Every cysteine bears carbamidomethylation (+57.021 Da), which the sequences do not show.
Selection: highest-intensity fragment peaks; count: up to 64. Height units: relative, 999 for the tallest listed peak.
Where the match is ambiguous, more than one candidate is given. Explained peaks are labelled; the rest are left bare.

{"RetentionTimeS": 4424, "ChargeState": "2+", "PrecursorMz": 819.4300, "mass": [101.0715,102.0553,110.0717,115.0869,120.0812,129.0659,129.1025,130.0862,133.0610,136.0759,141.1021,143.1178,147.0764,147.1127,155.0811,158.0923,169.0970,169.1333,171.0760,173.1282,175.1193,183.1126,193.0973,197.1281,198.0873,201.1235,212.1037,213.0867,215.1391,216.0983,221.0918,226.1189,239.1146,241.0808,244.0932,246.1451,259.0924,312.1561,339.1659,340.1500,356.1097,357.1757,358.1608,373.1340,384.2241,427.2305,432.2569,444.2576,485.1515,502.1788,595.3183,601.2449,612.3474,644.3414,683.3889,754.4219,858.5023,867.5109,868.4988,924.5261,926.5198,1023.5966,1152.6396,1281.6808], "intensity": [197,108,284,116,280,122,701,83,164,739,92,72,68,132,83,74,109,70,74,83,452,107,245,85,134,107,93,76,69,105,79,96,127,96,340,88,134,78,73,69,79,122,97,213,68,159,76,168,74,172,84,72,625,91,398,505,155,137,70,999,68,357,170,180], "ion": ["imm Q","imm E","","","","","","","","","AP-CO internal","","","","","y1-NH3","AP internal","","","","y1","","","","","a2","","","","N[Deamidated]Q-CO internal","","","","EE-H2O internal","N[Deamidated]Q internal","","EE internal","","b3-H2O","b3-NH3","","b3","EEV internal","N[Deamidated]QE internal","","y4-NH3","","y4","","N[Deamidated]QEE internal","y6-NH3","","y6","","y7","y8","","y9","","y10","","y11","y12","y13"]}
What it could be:
* IN[Deamidated]QEEVGLAAPAPTAR - high
* INQ[Deamidated]EEVGLAAPAPTAR - very low
Modified residues: deamidation on N2; Chemical formula: C70H116N20O25; Theoretical neutral mass: 1636.8420 Da; Matched intensity: 55%; Cleavages seen: 10 of 15; Source protein: Myeloid cell nuclear differentiation antigen (MNDA, P41218); Observed mass: 1636.845 Da

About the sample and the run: The sample was sourced from Homo sapiens. Sample conditions: material: peripheral blood mononuclear cells; treatment: untreated control; extract: nuclear proteins; method: Q Exactive LC-MS/MS. Proteolysis: trypsin. The peptide ions were fragmented by HCD.